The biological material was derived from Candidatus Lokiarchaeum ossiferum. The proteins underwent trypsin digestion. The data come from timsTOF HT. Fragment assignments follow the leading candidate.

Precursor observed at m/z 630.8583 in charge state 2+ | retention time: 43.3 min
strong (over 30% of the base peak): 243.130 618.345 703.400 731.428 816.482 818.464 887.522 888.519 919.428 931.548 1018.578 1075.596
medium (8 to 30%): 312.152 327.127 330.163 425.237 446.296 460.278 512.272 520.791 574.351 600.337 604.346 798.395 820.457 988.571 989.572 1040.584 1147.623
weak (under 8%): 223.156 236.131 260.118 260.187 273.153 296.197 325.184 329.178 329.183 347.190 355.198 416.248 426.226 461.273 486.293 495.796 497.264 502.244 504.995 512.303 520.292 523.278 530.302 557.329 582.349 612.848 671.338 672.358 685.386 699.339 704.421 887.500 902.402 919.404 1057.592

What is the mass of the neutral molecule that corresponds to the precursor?
The m/z less the proton mass (1.00728), all multiplied by 2, is 1259.702 Da.

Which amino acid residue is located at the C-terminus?
Lysine [K].

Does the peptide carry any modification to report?
Nope.

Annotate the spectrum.
y3 (347.190) | y4 (460.278) | y6 (618.345) | y7 (731.428) | y8 (818.464) | y9 (931.548) | y10 (1018.578) | y11 (1147.623) | b2 (243.130) | b3 (330.163) | y3-18 (329.183) | y6-18 (600.337) | b3-18 (312.152) | b4-18 (425.237) | b5-18 (512.272)

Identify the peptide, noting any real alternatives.
IESLSLGTIEAK (confidence 0.99)
Likely co-fragmented peptide: ALSTAIEQSVLK, 2+, precursor 630.36. Ions: y4 (446.296) | b6 (557.329) | y6 (703.400) | y7 (816.482) | y8 (887.522) | y9 (988.571) | y10 (1075.596)